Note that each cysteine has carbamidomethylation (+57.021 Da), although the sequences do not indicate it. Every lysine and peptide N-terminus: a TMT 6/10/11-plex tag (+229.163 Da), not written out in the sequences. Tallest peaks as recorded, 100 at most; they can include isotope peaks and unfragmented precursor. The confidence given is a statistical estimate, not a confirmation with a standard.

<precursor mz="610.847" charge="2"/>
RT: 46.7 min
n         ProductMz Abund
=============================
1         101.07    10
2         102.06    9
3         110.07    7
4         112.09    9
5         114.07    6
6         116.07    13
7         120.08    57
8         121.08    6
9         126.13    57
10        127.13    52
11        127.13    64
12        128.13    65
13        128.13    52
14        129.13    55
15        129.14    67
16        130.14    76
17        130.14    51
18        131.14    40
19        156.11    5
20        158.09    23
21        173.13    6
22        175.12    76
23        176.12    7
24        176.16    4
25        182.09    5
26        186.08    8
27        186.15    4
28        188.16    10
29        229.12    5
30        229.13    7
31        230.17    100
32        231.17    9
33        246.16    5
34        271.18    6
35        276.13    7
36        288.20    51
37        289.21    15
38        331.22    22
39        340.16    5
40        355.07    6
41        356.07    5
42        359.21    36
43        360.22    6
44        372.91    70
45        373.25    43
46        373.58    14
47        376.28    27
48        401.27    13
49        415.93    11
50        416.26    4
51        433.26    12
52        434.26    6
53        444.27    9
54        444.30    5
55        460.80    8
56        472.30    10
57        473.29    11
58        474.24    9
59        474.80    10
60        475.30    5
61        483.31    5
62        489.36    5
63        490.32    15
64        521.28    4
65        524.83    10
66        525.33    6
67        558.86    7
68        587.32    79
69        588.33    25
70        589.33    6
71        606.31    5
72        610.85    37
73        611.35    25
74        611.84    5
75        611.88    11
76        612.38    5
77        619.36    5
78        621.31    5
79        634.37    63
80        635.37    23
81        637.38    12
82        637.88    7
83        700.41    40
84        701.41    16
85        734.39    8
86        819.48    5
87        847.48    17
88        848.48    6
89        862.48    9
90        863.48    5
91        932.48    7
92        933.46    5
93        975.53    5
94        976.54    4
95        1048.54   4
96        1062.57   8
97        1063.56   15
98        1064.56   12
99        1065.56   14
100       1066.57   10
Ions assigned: 230.17 intact tag; 587.32 b3; 130.14 reporter ion; 175.12 y1; 129.14 reporter ion; 128.13 reporter ion; 127.13 reporter ion; 634.37 y5; 126.13 reporter ion; 120.08 imm. F; 129.13 reporter ion; 127.13 reporter ion; 128.13 reporter ion; 130.14 reporter ion; 700.41 b4; 131.14 reporter ion; 610.85 precursor^2; 359.21 b1; 611.35 precursor^2+i; 588.33 b3+i; 635.37 y5+i; 158.09 y1-NH3; 331.22 a1; 847.48 b5; 701.41 b4+i; 472.30 b2; 101.07 imm. Q; 112.09 imm. R-NH3; 231.17 intact tag+i; 862.48 y7; 102.06 imm. E; 229.13 y2-NH3; 176.12 y1+i; 848.48 b5+i; 360.22 b1+i; 121.08 imm. F+i; 589.33 b3+2i; 246.16 y2; 863.48 y7+i; 975.53 b6; 611.84 precursor^2+2i; 819.48 a5; 444.30 a2; 976.54 b6+i; 521.28 y4
Peptide matches:
- EIDLFQAR (prob. 0.99)
Molecular formula: C52[13C]4H90N13[15N]O16; Theoretical neutral mass: 1219.6764 Da; Share of listed intensity explained: 69%; Bonds covered: 7 of 7; From protein: TGF-beta-activated kinase 1 and MAP3K7-binding protein 2 (Tab2, Q99K90); Organism: Mus musculus; Precursor neutral mass: 1219.679 Da; Residues the ladder does not order: none

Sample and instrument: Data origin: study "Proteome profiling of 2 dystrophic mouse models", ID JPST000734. The sample was obtained from Mus musculus. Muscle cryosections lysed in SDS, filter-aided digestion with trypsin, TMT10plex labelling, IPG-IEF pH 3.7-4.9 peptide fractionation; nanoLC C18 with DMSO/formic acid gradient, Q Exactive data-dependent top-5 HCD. Recorded for this sample: strain: C57BL/6 background; material: tibialis anterior muscle; health: mixed: healthy and Duchenne muscular dystrophy models; time: 80 weeks of age; multiplexed genotypes: wild type, mdx, mdx52 (3 mice each); fraction: IEF fraction 34. The proteins had been digested by trypsin. Tandem mass spectra were obtained on Q Exactive by means of HCD fragmentation.